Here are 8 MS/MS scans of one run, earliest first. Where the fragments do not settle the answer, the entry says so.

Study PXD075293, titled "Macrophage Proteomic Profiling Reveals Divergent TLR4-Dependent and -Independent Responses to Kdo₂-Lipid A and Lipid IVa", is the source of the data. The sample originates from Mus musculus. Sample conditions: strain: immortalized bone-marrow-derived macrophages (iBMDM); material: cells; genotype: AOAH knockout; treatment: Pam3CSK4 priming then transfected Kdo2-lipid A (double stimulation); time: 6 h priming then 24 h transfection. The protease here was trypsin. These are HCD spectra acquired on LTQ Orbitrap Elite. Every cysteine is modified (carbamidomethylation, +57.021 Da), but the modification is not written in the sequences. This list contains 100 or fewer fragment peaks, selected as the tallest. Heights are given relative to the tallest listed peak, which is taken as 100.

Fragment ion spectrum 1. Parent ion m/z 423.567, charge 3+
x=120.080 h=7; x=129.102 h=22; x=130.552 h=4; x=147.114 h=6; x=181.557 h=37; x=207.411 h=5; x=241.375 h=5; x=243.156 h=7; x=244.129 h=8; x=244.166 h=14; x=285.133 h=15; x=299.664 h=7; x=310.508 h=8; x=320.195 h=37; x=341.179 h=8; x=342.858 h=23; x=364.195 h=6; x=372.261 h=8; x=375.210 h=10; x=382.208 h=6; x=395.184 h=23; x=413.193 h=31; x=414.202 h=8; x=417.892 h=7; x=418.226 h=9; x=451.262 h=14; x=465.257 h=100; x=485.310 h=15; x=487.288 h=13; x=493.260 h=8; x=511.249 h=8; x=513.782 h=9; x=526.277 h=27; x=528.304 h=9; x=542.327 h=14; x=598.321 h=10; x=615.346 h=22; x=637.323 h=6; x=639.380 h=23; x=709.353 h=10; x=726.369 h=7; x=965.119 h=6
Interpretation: EAKAETPGPQIK, probability 90%
Bond coverage: 4 of 11
Fragment ions: 129.102 y1-H2O | 147.114 y1 | 243.156 y4^2+ | 320.195 y6^2+ | 382.208 b4-H2O | 417.892 precursor-NH3^3+ | 418.226 precursor-NH3^3+ isotope | 485.310 y4 | 511.249 b5-H2O | 542.327 y5 | 639.380 y6 | 709.353 b7-H2O

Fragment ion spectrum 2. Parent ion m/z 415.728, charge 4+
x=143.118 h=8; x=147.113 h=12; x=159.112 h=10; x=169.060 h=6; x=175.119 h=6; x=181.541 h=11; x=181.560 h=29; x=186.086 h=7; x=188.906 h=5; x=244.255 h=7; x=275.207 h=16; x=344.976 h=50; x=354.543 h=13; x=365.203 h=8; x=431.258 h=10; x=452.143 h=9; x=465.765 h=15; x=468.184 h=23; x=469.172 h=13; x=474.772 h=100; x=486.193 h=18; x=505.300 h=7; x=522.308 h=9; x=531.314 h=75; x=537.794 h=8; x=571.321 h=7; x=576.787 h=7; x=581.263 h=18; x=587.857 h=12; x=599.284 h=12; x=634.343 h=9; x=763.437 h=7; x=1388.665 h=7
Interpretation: QGQDGLLSVKETEKK, probability 99%
Bond coverage: 9 of 14
Fragment ions: 147.113 y1 | 169.060 b2-NH3 | 186.086 b2 | 275.207 y2 | 354.543 y9^3+ | 431.258 y7^2+ | 465.765 y8-H2O^2+ | 468.184 b5-H2O | 469.172 b5-NH3 | 474.772 y8^2+ | 486.193 b5 | 505.300 y4 | 522.308 y9-H2O^2+ | 531.314 y9^2+ | 581.263 b6-H2O | 587.857 y10^2+ | 599.284 b6 | 634.343 y5

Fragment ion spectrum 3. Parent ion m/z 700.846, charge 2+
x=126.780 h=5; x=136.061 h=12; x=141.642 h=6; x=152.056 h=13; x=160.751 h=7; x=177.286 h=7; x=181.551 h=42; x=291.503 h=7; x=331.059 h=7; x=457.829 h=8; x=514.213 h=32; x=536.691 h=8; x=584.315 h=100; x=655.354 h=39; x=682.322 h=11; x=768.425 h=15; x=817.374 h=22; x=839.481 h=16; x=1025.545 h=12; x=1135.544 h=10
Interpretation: LDM(ox)GEALAPPSQR, probability 90%
Bond coverage: 5 of 12
Fragment ions: 584.315 y5 | 655.354 y6 | 768.425 y7 | 817.374 b8 | 839.481 y8 | 1025.545 y10

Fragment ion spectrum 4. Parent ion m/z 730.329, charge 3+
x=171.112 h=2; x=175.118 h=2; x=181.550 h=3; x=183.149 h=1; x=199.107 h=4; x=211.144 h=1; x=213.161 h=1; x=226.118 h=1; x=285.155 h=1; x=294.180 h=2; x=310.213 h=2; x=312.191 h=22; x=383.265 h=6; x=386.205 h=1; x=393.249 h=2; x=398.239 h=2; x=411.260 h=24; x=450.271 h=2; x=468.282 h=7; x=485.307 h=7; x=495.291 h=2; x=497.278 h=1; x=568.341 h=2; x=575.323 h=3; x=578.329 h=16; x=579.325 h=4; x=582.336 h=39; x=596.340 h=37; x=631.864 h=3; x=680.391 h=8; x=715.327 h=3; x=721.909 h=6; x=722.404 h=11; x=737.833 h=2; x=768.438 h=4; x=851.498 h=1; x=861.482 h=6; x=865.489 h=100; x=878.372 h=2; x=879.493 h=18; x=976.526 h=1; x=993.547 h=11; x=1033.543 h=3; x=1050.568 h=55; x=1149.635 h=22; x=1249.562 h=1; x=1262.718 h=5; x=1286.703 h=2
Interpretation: (ac)-TEKDAQPQLEEADDDLDSK, probability 60% or something else, probability 40%
Fragment ions: 715.327 b6 | 737.833 y13^2+ | 878.372 y8 | 1249.562 y11

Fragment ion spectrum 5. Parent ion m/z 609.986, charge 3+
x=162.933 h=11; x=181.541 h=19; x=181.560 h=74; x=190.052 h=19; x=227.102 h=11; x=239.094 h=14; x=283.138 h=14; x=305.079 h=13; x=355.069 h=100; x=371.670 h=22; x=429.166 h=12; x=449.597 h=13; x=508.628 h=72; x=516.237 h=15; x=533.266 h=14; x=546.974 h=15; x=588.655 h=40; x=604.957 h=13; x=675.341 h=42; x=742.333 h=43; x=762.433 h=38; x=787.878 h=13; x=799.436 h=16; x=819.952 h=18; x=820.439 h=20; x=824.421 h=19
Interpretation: (ac)-M(ox)DPSEFKPTPLRVPR, probability 60% or something else, probability 40%
Fragment ions: 190.052 b1 | 305.079 b2 | 508.628 y13^3+ | 546.974 y14^3+ | 588.655 precursor-CH4SO^3+ | 762.433 y13^2+ | 819.952 y14^2+

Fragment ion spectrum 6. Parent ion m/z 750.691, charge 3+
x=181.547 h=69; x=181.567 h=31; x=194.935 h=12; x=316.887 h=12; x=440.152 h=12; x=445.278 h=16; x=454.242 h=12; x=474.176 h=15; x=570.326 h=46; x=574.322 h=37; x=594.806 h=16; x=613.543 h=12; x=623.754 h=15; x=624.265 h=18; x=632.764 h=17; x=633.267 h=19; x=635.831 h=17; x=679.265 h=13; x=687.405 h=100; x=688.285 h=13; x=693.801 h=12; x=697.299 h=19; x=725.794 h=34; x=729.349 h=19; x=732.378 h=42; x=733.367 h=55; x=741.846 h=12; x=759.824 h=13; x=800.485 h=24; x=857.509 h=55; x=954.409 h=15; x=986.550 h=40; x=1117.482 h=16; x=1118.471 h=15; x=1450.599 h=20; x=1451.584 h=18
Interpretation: GATELTHEDYM(ox)EGILEVQAK, probability 90%
Bond coverage: 8 of 19
Fragment ions: 440.152 int. YM(ox)E | 445.278 y4 | 574.322 y5 | 623.754 b11-H2O^2+ | 632.764 b11^2+ | 633.267 b11^2+ isotope | 687.405 y6 | 688.285 b12-H2O^2+ | 725.794 b13^2+ | 800.485 y7 | 857.509 y8 | 954.409 b9 | 986.550 y9 | 1117.482 b10 | 1450.599 b13

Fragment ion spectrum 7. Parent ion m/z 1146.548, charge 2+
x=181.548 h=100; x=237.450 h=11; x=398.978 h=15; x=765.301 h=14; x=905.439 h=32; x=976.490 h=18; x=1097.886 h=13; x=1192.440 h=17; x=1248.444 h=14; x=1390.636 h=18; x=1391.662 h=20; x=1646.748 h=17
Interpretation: GLGAAEFGGAAGEVEAPGETFAQR, probability 60% or something else, probability 40%
Fragment ions: 905.439 y8 | 976.490 y9 | 1390.636 y13 | 1646.748 y17

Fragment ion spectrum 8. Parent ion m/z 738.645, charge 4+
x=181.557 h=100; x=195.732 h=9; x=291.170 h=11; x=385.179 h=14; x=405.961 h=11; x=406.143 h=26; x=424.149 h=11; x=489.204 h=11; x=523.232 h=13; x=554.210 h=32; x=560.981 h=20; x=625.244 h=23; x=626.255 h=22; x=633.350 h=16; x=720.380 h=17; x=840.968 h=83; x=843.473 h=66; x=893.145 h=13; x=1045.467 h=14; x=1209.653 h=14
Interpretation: EFM(ox)PPGLQELIPFVKPAPIDQEPSKK, probability 60% or something else, probability 40%
Fragment ions: 406.143 b3-H2O | 424.149 b3 | 560.981 y15^3+ | 840.968 y15^2+ | 843.473 y23^3+ | 1045.467 b9 | 1209.653 y11